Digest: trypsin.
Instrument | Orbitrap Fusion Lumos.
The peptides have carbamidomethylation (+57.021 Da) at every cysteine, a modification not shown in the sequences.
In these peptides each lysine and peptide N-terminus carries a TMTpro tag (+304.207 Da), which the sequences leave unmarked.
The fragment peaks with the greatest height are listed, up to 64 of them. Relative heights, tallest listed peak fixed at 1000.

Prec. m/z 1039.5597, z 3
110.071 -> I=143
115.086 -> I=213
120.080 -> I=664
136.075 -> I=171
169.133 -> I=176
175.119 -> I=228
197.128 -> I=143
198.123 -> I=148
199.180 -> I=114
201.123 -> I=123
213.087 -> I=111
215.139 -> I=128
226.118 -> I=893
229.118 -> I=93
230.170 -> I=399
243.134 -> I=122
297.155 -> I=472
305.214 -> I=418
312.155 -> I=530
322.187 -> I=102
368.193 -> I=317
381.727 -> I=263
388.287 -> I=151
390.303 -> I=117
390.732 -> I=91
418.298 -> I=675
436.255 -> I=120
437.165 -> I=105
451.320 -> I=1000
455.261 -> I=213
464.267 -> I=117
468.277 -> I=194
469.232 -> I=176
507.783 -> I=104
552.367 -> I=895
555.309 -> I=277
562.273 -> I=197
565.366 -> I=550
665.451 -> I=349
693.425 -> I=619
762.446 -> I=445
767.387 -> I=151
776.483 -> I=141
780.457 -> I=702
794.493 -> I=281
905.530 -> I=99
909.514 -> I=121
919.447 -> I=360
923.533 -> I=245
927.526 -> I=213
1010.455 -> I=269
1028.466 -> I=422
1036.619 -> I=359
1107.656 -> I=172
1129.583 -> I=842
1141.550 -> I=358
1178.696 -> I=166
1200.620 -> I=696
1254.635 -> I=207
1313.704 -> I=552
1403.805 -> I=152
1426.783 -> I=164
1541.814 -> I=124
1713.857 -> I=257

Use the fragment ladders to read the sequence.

Converting the precursor at m/z 1039.5597 (3+) to neutral mass gives 3115.657 Da.

y series from the C-terminal end, starting value H2O + H+ (19.018):
y1 451.320: +432.302 = K(+304.21)
y2 552.367: +101.047 = T
y3 665.451: +113.084 = L/I
y4 794.493: +129.042 = E
y5 923.533: +129.040 = E
y6 1036.619: +113.086 = L/I
y7 1107.656: +71.037 = A
y8 1178.696: +71.040 = A
y10 1403.805: +225.109 = a gap that could be P + Q
Delta (MH+ - last y): 1712.86 = a gap (residues unknown)

The b ions, taken from the N-terminus, build up from a proton (1.007):
b1 418.298: +417.291 = L/I with the terminal +304.21
b2 565.366: +147.068 = F
b3 693.425: +128.059 = Q
b4 780.457: +87.032 = S
b5 927.526: +147.069 = F
b7 1129.583: +202.057 = a gap that could be D + S
b8 1200.620: +71.037 = A
b9 1313.704: +113.084 = L/I
b10 1426.783: +113.079 = L/I
b11 1541.814: +115.031 = D
b13 1713.857: +172.043 = a gap that could be D + G

Combined: LFQSF[gap 202.057]ALLD[gap 172.043][gap 225.109]AALEELTK. These steps give only the mass of each gap. Each L may be isoleucine.

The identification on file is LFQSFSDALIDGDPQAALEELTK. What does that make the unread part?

Gap 202.057 -> SD (202.059)
Gap 172.043 -> GD (172.048)
Gap 225.109 -> PQ (225.111)
Peptide mass: 3115.657 Da (calculated).

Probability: 0.99
What each peak is:
| m/z | ion |
|---|---|
| 451.320 | y(1) |
| 552.367 | y(2) |
| 665.451 | y(3) |
| 794.493 | y(4) |
| 923.533 | y(5) |
| 1036.619 | y(6) |
| 1107.656 | y(7) |
| 1178.696 | y(8) |
| 1403.805 | y(10) |
| 418.298 | b(1) |
| 565.366 | b(2) |
| 693.425 | b(3) |
| 780.457 | b(4) |
| 927.526 | b(5) |
| 1129.583 | b(7) |
| 1200.620 | b(8) |
| 1313.704 | b(9) |
| 1426.783 | b(10) |
| 1541.814 | b(11) |
| 1713.857 | b(13) |
| 776.483 | y(4)-H2O |
| 905.530 | y(5)-H2O |
| 762.446 | b(4)-H2O |
| 909.514 | b(5)-H2O |
| 390.303 | a(1) |
| 197.128 | int. LT-H2O |
| 198.123 | int. PQ-CO |
| 201.123 | int. ID-CO |
| 213.087 | int. DP |
| 215.139 | int. LT |
| 226.118 | int. PQ |
| 229.118 | int. ID |
| 243.134 | int. LE |
| 297.155 | int. PQA |
| 368.193 | int. PQAA |
| 437.165 | int. SFSD |
| 120.080 | imm F |
| 305.214 | tag ion |